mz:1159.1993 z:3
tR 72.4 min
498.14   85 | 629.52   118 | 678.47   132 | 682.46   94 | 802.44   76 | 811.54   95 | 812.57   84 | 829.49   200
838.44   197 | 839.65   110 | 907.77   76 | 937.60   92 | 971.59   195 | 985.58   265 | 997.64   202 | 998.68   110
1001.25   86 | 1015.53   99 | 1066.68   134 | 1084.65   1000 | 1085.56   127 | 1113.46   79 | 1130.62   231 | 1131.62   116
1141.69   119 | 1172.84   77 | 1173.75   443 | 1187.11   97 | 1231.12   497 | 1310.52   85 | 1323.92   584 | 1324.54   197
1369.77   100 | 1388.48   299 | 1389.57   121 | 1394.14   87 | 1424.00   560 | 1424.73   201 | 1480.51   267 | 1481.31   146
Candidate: TLSDVIAEWDPQAC[Carbamidomethyl]IQ[Deamidated]C[Carbamidomethyl]GN[Deamidated]C[Carbamidomethyl]AFVC[Carbamidomethyl]PHGVIR
Chance of being right: 30%
Not ruled out: TLSDVIAEWDPQ[Deamidated]AC[Carbamidomethyl]IQC[Carbamidomethyl]GN[Deamidated]C[Carbamidomethyl]AFVC[Carbamidomethyl]PHGVIR (25%); TLSDVIAEWDPQ[Deamidated]AC[Carbamidomethyl]IQ[Deamidated]C[Carbamidomethyl]GNC[Carbamidomethyl]AFVC[Carbamidomethyl]PHGVIR (20%); TLSDVIAEWDPQAC[Carbamidomethyl]IQC[Carbamidomethyl]GN[Deamidated]C[Carbamidomethyl]AFVC[Carbamidomethyl]PHGVIR with an M+1 precursor (5%)
Ion assignments for the first candidate: b6 = 629.52; y6 = 678.47; b7-18 = 682.46; b8-18 = 811.54; b8 = 829.49; y7 = 838.44; y8 = 937.60; b9-18 = 997.64; b9-18 M+1 = 998.68; b9 = 1015.53; y9-18 = 1066.68; y9 = 1084.65; y9 M+1 = 1085.56; b10 = 1130.62; b10 M+1 = 1131.62; y20(2+) = 1173.75; y21(2+) = 1231.12; y22(2+) = 1323.92; y23(2+) = 1388.48; y24(2+) = 1424.00

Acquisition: Biological source: Cutibacterium granulosum DSM 20700. Cleavage enzyme: trypsin. Setup: Orbitrap Fusion Lumos, CID. MS2 resolution: low (0.5 m/z tolerance).